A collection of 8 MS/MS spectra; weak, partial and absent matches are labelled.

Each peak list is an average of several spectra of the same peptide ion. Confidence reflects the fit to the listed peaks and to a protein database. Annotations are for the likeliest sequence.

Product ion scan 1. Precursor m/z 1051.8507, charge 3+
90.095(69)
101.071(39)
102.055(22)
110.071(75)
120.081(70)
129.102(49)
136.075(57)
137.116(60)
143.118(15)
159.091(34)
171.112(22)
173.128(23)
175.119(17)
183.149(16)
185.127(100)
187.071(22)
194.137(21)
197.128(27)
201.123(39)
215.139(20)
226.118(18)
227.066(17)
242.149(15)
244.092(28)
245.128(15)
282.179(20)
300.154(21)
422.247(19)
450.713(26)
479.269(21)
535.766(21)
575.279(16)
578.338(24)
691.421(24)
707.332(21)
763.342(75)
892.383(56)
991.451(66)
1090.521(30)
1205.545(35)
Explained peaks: y1 at 185.127, y2 at 300.154, y4 at 575.279, y6 at 763.342, y7 at 892.383, y8 at 991.451, y9 at 1090.521, y10 at 1205.545, b4 at 422.247, b5 at 479.269, b6 at 578.338, b7 at 691.421, a2 at 129.102, internal GL-CO at 143.118, internal GL at 171.112, internal TV-CO at 173.128, internal EG at 187.071, internal GK(+8) at 194.137, internal IT-H2O at 197.128, internal TV at 201.123, internal IT at 215.139, internal LQ at 242.149, internal QD at 244.092, immonium Q at 101.071, immonium E at 102.055, immonium F at 120.081
Rank 1: VGK(+8)EGVITVEDGTGLQDELDVVEGMQFDR(+10)
Chance of being right: 90%
Formula: C121[13C]12H215N29[15N]6O50S
Calculated monoisotopic mass: 3152.5302 Da
Protein match: Chaperonin GroEL (groEL, P0A6F5)

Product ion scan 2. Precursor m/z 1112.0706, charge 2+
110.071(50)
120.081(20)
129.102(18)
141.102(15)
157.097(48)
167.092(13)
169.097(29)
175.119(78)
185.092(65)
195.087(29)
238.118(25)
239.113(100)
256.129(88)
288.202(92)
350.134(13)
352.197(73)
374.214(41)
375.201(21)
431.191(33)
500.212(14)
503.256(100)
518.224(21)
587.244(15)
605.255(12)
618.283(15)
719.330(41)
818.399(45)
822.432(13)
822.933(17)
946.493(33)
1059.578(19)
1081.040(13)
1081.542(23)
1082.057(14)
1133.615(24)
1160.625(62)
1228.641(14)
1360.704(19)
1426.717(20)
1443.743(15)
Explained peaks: y1 at 175.119, y2 at 288.202, y12 at 1228.641, b2 at 239.113, b3 at 352.197, internal SPA-H2O at 238.118, internal SPA at 256.129, immonium H at 110.071, immonium F at 120.081
Rank 1: THLVSPAM(ox)AAAAAVTGHFADIR
Chance of being right: 60%
Alternative assignments: another sequence or form - 40%

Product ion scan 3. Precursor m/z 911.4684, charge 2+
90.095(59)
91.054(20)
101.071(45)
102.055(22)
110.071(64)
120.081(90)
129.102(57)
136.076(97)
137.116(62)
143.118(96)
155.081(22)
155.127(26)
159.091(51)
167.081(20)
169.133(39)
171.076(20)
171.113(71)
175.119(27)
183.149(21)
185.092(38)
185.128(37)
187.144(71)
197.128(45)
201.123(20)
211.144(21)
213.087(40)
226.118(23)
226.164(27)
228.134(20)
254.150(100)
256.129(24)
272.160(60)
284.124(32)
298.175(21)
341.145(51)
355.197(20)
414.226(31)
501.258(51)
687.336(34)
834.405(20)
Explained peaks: y1 at 155.127, y2 at 226.164, y4 at 414.226, y5 at 501.258, y6 at 687.336, y7 at 834.405, b2 at 171.113, b3 at 272.160, y1-H2O at 137.116, b3-H2O at 254.150, a2 at 143.118, immonium F at 120.081, immonium W at 159.091
Rank 1: GITITSAATTAFWSGMAK(+8)
Chance of being right: 90%
Formula: C75[13C]6H128N18[15N]2O25S
Calculated monoisotopic mass: 1820.9222 Da
Protein match: Elongation factor G (fusA, P0A6M8)

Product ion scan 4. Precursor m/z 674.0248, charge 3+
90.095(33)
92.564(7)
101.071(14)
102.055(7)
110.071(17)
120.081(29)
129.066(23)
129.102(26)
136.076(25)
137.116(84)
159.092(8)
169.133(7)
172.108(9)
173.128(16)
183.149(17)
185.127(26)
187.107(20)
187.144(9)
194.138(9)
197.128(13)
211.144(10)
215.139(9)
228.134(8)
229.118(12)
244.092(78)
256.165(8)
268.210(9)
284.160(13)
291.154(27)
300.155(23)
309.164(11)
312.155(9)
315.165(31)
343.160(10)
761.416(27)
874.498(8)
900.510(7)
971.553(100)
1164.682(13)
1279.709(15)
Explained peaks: b2 at 129.066, b3 at 244.092, b4 at 343.160, y3-NH3(2+) at 172.108, a2 at 101.071, a4 at 315.165, immonium F at 120.081
Rank 1: AGDVITSLN(deam)GK(deam)PISSFAALR(cit)
Chance of being right: 60%
Alternative assignments: another sequence or form - 40%

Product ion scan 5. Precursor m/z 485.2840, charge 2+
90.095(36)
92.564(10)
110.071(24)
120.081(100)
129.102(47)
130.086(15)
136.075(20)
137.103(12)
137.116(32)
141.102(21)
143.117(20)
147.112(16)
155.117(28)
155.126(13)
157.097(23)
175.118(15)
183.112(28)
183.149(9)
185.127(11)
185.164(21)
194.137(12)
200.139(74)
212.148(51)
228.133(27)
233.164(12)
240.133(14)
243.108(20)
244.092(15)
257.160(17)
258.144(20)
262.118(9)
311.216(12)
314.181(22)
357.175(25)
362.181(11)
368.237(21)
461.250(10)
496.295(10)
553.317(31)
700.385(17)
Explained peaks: y1 at 155.126, y2 at 212.148, y3 at 311.216, y4 at 368.237, y6 at 496.295, y7 at 553.317, y8 at 700.385, b2 at 157.097, y1-H2O at 137.116, y2-H2O at 194.137, a2 at 129.102, internal AGV at 228.133, internal GGAG at 243.108, internal FGG at 262.118, immonium F at 120.081
Rank 1: VGLFGGAGVGK(+8)
Chance of being right: 99%
Formula: C38[13C]6H72N10[15N]2O12
Calculated monoisotopic mass: 968.5535 Da
Protein match: ATP synthase subunit beta (atpD, P0ABB4)

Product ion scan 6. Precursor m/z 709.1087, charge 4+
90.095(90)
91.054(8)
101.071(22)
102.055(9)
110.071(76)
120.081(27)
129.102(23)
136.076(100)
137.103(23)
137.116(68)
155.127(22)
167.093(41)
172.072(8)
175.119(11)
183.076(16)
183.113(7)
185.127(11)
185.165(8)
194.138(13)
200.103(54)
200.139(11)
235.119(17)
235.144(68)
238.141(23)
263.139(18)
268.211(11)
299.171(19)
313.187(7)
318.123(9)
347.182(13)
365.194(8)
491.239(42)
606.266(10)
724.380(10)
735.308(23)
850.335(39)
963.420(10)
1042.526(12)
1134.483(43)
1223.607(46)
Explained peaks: b8 at 1042.526, y1-H2O at 129.102, immonium Q at 101.071, immonium E at 102.055, immonium H at 110.071, immonium F at 120.081
Rank 1: KH(cam)NLPH(cam)NSLNFVFHGGSGSTAQEIK
Chance of being right: 15%
Alternative assignments: KH(cam)NLPHNSLNFVFH(cam)GGSGSTAQEIK - 10%; K(cam)H(cam)NLPHNSLNFVFHGGSGSTAQEIK - 5%; K(cam)HNLPH(cam)NSLNFVFHGGSGSTAQEIK - 5%; another sequence or form - 65%

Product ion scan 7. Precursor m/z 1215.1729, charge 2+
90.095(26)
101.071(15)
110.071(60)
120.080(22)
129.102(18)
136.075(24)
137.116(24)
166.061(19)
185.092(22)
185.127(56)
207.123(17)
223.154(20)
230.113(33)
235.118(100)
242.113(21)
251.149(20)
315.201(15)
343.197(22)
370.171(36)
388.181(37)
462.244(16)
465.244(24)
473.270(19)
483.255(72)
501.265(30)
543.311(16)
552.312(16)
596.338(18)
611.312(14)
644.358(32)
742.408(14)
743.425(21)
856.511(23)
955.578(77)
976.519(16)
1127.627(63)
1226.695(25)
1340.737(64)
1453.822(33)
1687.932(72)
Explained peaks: y1 at 185.127, y5 at 543.311, y6 at 644.358, y7 at 743.425, y8 at 856.511, y9 at 955.578, y11 at 1127.627, y12 at 1226.695, y13 at 1340.737, y14 at 1453.822, y16 at 1687.932, b6 at 501.265, b8 at 742.408, b10 at 976.519, b6-H2O at 483.255, b7-H2O at 596.338, a6 at 473.270, internal PH-CO at 207.123, internal HI-CO at 223.154, internal TGA at 230.113, internal PH at 235.118, internal HI at 251.149, internal TGAI at 343.197, internal PHIN at 462.244, immonium Q at 101.071, immonium H at 110.071
Rank 1: IGTTGAIQPHINVGDVLVTTASVR(+10)
Chance of being right: 99%
Formula: C99[13C]6H179N27[15N]4O34
Calculated monoisotopic mass: 2428.3313 Da
Protein match: Uridine phosphorylase (udp, P12758)

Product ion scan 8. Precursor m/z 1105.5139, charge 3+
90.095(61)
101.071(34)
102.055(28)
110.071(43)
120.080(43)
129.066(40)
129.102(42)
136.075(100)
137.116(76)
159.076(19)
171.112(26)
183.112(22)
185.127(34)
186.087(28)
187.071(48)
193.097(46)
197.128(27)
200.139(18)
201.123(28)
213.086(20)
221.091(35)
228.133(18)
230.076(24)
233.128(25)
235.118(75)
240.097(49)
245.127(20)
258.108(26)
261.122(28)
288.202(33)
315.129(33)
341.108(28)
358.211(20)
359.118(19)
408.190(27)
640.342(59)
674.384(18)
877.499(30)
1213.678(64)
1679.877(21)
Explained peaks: y1 at 233.128, immonium Q at 101.071, immonium E at 102.055, immonium H at 110.071, immonium F at 120.080
Rank 1: (cm)-DGEQVAGGETVANWDPHTMPVITEVSGFVR(cm)
Chance of being right: 60%
Alternative assignments: another sequence or form - 40%

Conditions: The sample derives from Escherichia coli. The fragments were produced by HCD.